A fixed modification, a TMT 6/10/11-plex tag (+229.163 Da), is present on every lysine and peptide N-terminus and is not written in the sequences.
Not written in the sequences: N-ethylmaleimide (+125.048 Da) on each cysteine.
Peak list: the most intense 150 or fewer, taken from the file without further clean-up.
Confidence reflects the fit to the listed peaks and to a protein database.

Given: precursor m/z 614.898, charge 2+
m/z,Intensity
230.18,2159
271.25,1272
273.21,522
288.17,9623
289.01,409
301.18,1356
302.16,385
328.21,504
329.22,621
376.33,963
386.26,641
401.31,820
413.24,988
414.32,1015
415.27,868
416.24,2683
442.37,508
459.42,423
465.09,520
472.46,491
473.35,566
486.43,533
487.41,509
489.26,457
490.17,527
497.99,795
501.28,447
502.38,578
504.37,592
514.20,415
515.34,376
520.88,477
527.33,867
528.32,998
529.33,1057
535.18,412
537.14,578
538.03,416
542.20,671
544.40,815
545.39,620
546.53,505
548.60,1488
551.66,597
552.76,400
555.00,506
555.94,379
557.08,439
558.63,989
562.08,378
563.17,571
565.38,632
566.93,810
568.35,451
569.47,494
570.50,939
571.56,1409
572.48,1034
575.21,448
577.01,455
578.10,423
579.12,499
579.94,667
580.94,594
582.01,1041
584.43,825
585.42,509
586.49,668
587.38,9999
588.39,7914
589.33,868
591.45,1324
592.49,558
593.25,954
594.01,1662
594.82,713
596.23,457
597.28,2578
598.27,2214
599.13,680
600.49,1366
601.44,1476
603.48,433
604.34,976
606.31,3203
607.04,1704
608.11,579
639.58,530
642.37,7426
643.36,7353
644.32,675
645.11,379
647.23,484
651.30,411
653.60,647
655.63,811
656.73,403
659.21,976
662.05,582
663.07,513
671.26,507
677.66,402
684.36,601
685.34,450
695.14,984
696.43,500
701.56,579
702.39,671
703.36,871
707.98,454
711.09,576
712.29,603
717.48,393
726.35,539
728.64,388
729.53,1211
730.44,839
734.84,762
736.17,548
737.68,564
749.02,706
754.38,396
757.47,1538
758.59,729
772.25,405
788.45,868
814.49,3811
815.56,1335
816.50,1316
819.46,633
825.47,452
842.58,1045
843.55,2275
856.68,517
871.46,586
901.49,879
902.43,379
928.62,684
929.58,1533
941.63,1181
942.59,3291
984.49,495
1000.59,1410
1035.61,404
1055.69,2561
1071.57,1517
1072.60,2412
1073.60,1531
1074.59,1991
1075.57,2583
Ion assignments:
273.21 a1
288.17 y2
301.18 b1
386.26 a2
414.32 b2
527.33 b3
587.38 y5
642.37 b4
684.36 y6-H2O
702.39 y6
729.53 b5
842.58 b6
928.62 y8
941.63 b7
Assignment: ALLDSLVLR
ID confidence: 99%
Theoretical neutral mass: 1227.7754 Da | Explained intensity: 22% | Backbone bonds with an ion: 7 of 8 | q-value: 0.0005 | Species: Mus musculus | Observed mass: 1227.781 Da

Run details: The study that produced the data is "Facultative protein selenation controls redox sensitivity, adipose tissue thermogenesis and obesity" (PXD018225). Species of origin: Mus musculus. Peptides were produced with trypsin as the protease. The instrument in this experiment was LTQ Orbitrap Velos; ions were fragmented by CID. Low-resolution MS/MS; allow 0.5 m/z on fragment masses.